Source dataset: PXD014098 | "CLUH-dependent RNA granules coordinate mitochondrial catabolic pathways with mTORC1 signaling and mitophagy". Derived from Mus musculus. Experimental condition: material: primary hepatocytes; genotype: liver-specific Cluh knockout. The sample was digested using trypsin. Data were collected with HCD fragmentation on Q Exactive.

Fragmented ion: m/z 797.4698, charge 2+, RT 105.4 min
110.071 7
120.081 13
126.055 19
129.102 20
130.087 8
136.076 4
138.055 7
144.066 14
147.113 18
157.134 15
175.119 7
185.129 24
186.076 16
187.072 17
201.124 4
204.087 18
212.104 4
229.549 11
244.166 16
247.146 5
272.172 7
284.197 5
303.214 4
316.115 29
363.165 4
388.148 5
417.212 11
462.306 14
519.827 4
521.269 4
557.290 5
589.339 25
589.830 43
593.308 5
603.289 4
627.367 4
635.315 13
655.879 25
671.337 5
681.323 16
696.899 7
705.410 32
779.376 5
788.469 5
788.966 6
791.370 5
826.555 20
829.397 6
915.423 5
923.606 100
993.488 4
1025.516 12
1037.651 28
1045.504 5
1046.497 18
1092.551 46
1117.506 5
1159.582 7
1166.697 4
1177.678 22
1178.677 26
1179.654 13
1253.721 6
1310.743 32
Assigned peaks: y1 = 147.113; y2 = 303.214; y7 = 826.555; y8 = 923.606; y8(2+) = 462.306; y9 = 1037.651; y10 = 1166.697; y11 = 1253.721; y11(2+) = 627.367; y12 = 1310.743; y12(2+) = 655.879; y13(2+) = 705.410; b2 = 185.129; b3 = 284.197; b6 = 557.290; b7 = 671.337; y1-H2O = 129.102; y1-NH3 = 130.087; y13-NH3(2+) = 696.899; a2 = 157.134; parent-H2O(2+) = 788.469; parent-NH3(2+) = 788.966; internal TV = 201.124; internal NP = 212.104; internal GSEN = 388.148
Possible peptides:
  ALVGSENPPLTVIRK | 99%
Modified residues: none; Calculated mass: 1592.9250 Da; Backbone bonds with an ion: 9 of 14; Source protein: Ras GTPase-activating-like protein IQGAP2 (Iqgap2, Q3UQ44); Species: Mus musculus; Residues whose order the peaks leave open: A1-L2, P9-I13